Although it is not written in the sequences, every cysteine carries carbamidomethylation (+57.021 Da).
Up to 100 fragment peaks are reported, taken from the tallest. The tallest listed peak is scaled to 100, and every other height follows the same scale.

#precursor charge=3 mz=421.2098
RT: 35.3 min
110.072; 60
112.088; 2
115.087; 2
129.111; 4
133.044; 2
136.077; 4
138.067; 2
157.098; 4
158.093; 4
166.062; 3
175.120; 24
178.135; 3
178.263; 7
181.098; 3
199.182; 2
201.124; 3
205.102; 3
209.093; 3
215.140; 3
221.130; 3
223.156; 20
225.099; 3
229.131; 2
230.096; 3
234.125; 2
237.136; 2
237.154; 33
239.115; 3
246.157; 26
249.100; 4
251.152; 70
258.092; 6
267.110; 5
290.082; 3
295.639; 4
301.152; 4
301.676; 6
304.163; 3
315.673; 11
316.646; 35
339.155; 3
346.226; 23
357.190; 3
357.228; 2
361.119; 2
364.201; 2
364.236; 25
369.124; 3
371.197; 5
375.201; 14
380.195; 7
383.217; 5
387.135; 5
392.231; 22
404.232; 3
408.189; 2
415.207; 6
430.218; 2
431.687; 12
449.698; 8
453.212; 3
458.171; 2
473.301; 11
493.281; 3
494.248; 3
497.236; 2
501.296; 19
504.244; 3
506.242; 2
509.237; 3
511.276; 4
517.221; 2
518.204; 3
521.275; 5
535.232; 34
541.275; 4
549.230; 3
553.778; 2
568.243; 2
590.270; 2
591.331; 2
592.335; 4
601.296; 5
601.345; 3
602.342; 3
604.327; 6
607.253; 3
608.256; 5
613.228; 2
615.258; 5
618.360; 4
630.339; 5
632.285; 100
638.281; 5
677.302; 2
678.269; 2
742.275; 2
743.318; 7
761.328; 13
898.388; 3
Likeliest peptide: HLLHEPCEAR, probability 99%
Modifications: only the fixed ones; Molecular formula: C53H84N18O16S; Calculated mass: 1260.6033 Da; Precursor mass error: +3.3 ppm; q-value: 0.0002; Taxon: Rhizobium etli; Neutral mass: 1260.608 Da; Residues the ladder does not order: H1-L2
Identified fragments: 110.07 Imm-H | 112.09 Imm-R-NH3 | 133.04 Imm-C(cam) | 158.09 y1-NH3 | 175.12 y1 | 223.16 a2 | 229.13 y2-NH3 | 230.10 internal PC-CO | 239.12 internal HE-CO | 246.16 y2 | 249.10 internal HE-H2O | 251.15 b2 | 258.09 internal PC | 267.11 internal HE | 290.08 internal CE | 315.67 b5++ | 316.65 y5++ | 346.23 b3-H2O | 357.19 y3-H2O | 361.12 internal CEA | 364.20 b6++ | 364.24 b3 | 369.12 internal EPC-H2O | 375.20 y3 | 380.20 internal LHE | 387.14 internal EPC | 415.21 parent-H2O+++ | 449.70 y7++ | 458.17 internal PCEA | 473.30 a4 | 493.28 internal LLHE | 497.24 y8-H2O++ | 501.30 b4 | 506.24 y8++ | 517.22 y4-H2O | 518.20 y4-NH3 | 535.23 y4 | 553.78 y9-H2O++ | 602.34 a5 | 615.26 y5-NH3 | 630.34 b5 | 632.29 y5 | 743.32 y6-H2O | 761.33 y6 | 898.39 y7

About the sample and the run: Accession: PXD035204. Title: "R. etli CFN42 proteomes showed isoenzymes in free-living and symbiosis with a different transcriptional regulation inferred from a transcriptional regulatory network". The sample analysed here came from Rhizobium etli CFN 42. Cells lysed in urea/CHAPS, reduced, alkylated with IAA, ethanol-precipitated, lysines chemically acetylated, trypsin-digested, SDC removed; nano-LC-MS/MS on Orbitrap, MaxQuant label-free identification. Sample details: strain: CFN42; material: bacteroids from root nodules; setting: symbiosis with Phaseolus vulgaris; time: 18 days post-inoculation. The peptides come from proteins digested with trypsin. Instrument: LTQ, HCD.